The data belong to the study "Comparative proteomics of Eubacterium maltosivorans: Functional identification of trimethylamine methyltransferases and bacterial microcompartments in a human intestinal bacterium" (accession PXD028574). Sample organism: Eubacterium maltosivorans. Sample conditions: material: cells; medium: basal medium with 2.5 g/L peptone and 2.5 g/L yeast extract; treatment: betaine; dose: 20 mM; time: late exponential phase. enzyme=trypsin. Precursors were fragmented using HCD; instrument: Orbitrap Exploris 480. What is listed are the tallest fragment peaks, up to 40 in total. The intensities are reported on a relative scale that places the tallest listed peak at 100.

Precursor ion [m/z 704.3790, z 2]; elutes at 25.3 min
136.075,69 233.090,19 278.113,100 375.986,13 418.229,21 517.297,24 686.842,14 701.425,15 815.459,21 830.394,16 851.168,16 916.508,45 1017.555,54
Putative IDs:
1. YNLTTNAIVEAAK (firm, 99%)
Mods: none; Mass error: +2.1 ppm; Intensity explained: 82%; Bond coverage: 7 of 12; Source protein: Transketolase (CPZ25_010840, A0A4P9CAR2); Species: Eubacterium maltosivorans; Order taken from the database: Y1-N2, A7-I8, E10-K13
Annotated peaks:
136.075,69(imm Y) 233.090,19(unknown) 278.113,100(b2) 375.986,13(unknown) 418.229,21(y4) 517.297,24(y5) 686.842,14(unknown) 701.425,15(y7) 815.459,21(y8) 830.394,16(unknown) 851.168,16(unknown) 916.508,45(y9) 1017.555,54(y10)